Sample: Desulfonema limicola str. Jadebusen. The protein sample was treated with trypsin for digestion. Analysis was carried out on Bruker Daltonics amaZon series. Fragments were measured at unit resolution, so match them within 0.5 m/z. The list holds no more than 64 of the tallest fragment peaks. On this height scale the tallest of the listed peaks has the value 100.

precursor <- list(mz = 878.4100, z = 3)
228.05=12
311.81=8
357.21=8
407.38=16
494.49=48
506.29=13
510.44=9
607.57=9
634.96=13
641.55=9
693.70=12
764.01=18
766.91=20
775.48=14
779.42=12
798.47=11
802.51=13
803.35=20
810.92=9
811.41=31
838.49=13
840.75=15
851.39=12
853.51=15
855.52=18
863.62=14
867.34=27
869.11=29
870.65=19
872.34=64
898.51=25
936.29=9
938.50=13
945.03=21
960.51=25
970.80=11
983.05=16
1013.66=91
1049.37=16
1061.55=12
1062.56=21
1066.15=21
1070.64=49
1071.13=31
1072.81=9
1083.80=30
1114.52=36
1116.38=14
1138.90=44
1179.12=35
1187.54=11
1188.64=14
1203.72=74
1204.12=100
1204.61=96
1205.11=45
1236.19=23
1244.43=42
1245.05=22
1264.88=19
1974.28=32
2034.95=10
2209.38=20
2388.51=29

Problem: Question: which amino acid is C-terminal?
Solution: K, lysine.

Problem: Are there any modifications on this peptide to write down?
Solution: Yes, carbamidomethylation on C15.

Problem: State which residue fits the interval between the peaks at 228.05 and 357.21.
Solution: Peak-to-peak difference 129.16; matches glutamate (E), residue mass 129.04.

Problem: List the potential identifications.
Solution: NIEFTPHPESFSYAC[Carbamidomethyl]DMISFIK (prob. 99%)

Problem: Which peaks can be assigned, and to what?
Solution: 228.05 b(2), 357.21 b(3), 407.38 y(3), 494.49 y(4), 607.57 y(5), 641.55 b(11)-18^2, 693.70 b(12)^2, 775.48 b(13)^2, 810.92 b(14)^2, 853.51 y(7), 872.34 parent-18^3, 936.29 b(8), 1013.66 y(8), 1061.55 b(18)-18^2, 1070.64 b(18)^2, 1138.90 y(19)^2, 1187.54 b(20)^2, 1203.72 y(20)^2, 1244.43 b(21)^2

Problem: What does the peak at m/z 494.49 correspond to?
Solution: m/z 494.49 is y(4): the last 4 residues (SFIK), charge 1+.

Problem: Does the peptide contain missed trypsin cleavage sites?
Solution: Zero.